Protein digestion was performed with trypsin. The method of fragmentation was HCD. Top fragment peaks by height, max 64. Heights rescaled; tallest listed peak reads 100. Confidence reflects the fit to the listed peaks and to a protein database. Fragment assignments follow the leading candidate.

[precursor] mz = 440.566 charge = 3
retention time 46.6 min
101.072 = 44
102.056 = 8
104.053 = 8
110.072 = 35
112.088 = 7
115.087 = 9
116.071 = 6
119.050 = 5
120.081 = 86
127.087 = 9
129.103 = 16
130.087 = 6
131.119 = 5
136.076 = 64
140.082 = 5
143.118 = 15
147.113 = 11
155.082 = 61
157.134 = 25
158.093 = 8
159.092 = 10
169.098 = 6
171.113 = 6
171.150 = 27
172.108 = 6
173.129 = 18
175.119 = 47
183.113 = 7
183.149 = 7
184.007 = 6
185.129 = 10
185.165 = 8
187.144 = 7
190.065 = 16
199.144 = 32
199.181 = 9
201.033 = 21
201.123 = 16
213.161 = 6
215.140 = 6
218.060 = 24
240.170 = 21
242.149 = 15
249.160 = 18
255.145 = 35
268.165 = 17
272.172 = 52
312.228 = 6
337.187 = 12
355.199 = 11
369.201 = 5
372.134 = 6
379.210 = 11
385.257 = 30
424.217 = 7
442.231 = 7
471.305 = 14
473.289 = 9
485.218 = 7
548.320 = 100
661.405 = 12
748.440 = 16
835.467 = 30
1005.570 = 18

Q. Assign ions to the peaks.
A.
112.088 → imm R-NH3
136.076 → imm Y
158.093 → y1-NH3
175.119 → y1
190.065 → a2
218.060 → b2
255.145 → y2-NH3
268.165 → int(PGI)
272.172 → y2
355.199 → int(PGIS)
372.134 → b4
385.257 → y3
442.231 → int(PGISS)
485.218 → b5
548.320 → y4
661.405 → y5
748.440 → y6
835.467 → y7
1005.570 → y9

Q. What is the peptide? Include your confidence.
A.
1) GC[+57.0215]PGISSIYLPR, 99%

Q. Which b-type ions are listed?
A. b2, b4 and b5.

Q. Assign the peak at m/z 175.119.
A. Ion: y1. m/z: 175.119. Corresponds to the last residue (R), charge 1+.